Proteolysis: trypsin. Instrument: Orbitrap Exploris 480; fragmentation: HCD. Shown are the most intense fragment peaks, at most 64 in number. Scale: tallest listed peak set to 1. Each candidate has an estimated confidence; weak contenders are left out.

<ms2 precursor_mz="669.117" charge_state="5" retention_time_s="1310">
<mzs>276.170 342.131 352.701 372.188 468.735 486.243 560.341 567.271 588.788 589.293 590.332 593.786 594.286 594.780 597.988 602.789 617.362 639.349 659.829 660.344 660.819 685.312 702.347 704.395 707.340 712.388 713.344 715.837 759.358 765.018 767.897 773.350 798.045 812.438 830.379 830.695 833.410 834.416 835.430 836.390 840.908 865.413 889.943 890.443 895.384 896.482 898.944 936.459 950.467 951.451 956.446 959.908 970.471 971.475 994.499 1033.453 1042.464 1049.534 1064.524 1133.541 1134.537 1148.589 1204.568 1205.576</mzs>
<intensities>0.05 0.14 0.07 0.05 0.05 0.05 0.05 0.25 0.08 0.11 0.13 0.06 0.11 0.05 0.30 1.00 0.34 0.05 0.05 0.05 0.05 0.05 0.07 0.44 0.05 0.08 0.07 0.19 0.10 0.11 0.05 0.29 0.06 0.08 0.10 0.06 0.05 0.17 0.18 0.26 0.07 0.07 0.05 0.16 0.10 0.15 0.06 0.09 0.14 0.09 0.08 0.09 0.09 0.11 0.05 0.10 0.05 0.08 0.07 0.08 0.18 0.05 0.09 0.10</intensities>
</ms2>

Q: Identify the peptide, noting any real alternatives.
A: FGGNKRPSSSDAPEDEDEFKVVDMSGNTVVK [0.99]

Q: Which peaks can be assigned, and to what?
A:
276.17,FK internal
342.13,PED internal
352.70,y7++
372.19,GNTV internal
486.24,b5-H2O
560.34,y5
567.27,b11++
593.79,b12-H2O++
594.29,b12-NH3++
602.79,b12++
617.36,y6
704.40,y7
712.39,y13++
713.34,y19+++
715.84,b14++
765.02,b21+++
767.90,y14-H2O++
773.35,b15++
798.05,b22+++
834.42,y15++
835.43,y8
836.39,b23+++
889.94,y16-H2O++
890.44,y16-NH3++
895.38,b17++
898.94,y16++
950.47,y9
956.45,y17++
959.91,b18++
1033.45,b19++
1049.53,y10
1133.54,b11
1148.59,y11
1204.57,b12
1205.58,b12 isotope